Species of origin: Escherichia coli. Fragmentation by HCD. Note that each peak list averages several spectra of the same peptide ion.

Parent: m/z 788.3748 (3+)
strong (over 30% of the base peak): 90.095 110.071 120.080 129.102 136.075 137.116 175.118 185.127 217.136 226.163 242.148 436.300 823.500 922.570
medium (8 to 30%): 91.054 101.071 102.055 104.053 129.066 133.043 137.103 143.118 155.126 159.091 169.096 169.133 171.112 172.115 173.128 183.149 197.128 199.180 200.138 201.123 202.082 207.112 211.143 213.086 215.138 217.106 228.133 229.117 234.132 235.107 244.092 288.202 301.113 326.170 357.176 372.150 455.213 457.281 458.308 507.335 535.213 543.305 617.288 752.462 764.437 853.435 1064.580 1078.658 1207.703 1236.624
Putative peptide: YAGQDIVSNASC[Carboxymethyl]TTNC[Carbamidomethyl]LAPLAK[Label:13C(6)15N(2)]
ID confidence: highly likely
Share of listed intensity explained: 27%; Protein: Glyceraldehyde-3-phosphate dehydrogenase A (gapA, P0A9B2); Position in protein: 139-160; Residues whose order the peaks leave open: Y1-A2, G3-D5, I6-L17, P19-L20
Explained peaks: 136.075 Y immonium; 137.116 y1-H2O; 436.300 y4; 226.163 y2; 207.112 a2; 101.071 Q immonium; 155.126 y1; 133.043 C(cam) immonium; 507.335 y5; 235.107 b2; 535.213 b5